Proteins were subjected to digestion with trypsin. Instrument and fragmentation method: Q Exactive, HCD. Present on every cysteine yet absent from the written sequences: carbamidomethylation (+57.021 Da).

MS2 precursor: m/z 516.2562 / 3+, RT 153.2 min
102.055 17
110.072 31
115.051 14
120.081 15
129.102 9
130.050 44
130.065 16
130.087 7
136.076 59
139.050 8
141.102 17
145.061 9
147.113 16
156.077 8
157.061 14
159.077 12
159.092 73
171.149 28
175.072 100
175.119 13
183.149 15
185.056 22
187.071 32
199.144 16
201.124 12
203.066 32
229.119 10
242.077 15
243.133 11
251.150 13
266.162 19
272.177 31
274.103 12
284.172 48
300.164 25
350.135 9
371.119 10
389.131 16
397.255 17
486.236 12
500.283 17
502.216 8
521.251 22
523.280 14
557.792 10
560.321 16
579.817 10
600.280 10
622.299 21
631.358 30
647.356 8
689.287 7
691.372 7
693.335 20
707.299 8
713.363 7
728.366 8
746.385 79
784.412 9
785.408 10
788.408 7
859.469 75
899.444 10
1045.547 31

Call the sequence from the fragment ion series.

Precursor (3+) at m/z 516.2562: neutral mass 1545.747 Da.

We read the y series from the C-terminus, starting from water plus a proton (19.018):
y1 147.113: +128.095 = K
y2 284.172: +137.059 = H
y3 397.255: +113.083 = L/I
y4 560.321: +163.066 = Y
y5 631.358: +71.037 = A
y6 746.385: +115.027 = D
y7 859.469: +113.084 = L/I
y8 1045.547: +186.078 = W
The gap from the last y ion to the whole peptide (MH+) is 501.21, which corresponds to an unassigned stretch

b-ion series, N-terminus onward, starting at 1.007 (a proton):
b2 203.066: +202.059 = a gap (could be A + M, or D + S, in either order)
b? 389.131: +186.065 = a gap (could be W, or A + D, or E + G, in either order)
b? 502.216: +113.085 = L/I

Reading, N- to C-terminus: [202.059 Da][186.065 Da]LWLDAYLHK (unresolved stretches are given as masses). Any L could be I.

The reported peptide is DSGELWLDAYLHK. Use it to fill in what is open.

DS accounts for the 202.059 gap (calc. 202.059).
GE accounts for the 186.065 gap (calc. 186.064).
Whole peptide: calculated 1545.746 Da, measured 1545.747.

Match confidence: 99%
Interpreted peaks:
147.113 → y1
284.172 → y2
397.255 → y3
560.321 → y4
631.358 → y5
746.385 → y6
859.469 → y7
1045.547 → y8
523.280 → y8++
579.817 → y9++
203.066 → b2
389.131 → b4
502.216 → b5
129.102 → y1-H2O
130.087 → y1-NH3
266.162 → y2-H2O
185.056 → b2-H2O
242.077 → b3-H2O
371.119 → b4-H2O
175.072 → a2
145.061 → int(SG)
159.077 → int(GE-CO)
187.071 → int(GE)
201.124 → int(LD-CO)
229.119 → int(LD)
243.133 → int(EL)
251.150 → int(LH)
274.103 → int(SGE)
350.135 → int(DAY)
486.236 → int(GELW)
102.055 → immonium E
110.072 → immonium H
136.076 → immonium Y
159.092 → immonium W